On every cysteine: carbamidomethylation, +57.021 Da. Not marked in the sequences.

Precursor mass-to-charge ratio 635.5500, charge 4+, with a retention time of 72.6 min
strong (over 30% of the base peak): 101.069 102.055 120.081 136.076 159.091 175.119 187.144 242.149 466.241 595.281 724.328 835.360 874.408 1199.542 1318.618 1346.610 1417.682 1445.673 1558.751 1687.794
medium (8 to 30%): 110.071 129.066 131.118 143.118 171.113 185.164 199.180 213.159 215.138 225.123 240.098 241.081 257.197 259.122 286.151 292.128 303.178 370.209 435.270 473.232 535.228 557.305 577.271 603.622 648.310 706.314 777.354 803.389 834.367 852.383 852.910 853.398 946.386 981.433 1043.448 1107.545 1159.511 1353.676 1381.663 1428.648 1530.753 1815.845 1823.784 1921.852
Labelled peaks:
* 175.119 = y1
* 303.178 = y2
* 466.241 = y3
* 595.281 = y4
* 724.328 = y5
* 852.383 = y6
* 981.433 = y7
* 242.149 = b2
* 370.209 = b3
* 1199.542 = b9
* 1346.610 = b10
* 1445.673 = b11
* 1558.751 = b12
* 1687.794 = b13
* 1815.845 = b14
* 286.151 = y2-NH3
* 577.271 = y4-H2O
* 706.314 = y5-H2O
* 834.367 = y6-H2O
* 835.360 = y6-NH3
* 225.123 = b2-NH3
* 1428.648 = b11-NH3
* 1318.618 = a10
* 1417.682 = a11
* 292.128 = internal-YQ
* 102.055 = imm E
* 110.071 = imm H
* 120.081 = imm F
* 136.076 = imm Y
Potential peptides:
1. LQQFFNHHM[Oxidation]FVLEQEEYQR (confident)
Theoretical neutral mass: 2538.1750 Da | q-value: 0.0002 | Order not shown by the fragments: L1-Q2, F4-M9
Another precursor seems to contribute: LVVMCIADEPELECAR, 3+, precursor 635.64. Ions: b2 213.159, y4 535.228, y5 648.310, y6 777.354, y7 874.408

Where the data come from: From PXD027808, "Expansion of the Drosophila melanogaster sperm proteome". Taxon: Drosophila melanogaster. Sperm in LDS buffer with reducing agent, 1D SDS-PAGE, in-gel trypsin digestion; nano C18 EASY-spray column, 120 min acetonitrile gradient; Q Exactive, data-dependent Top 20 MS/MS. Conditions of this sample: strain: w1118; material: sperm from seminal vesicles; time: 7 days old; medium: cornmeal medium. Digest: trypsin. Measurements were performed with Q Exactive as the instrument.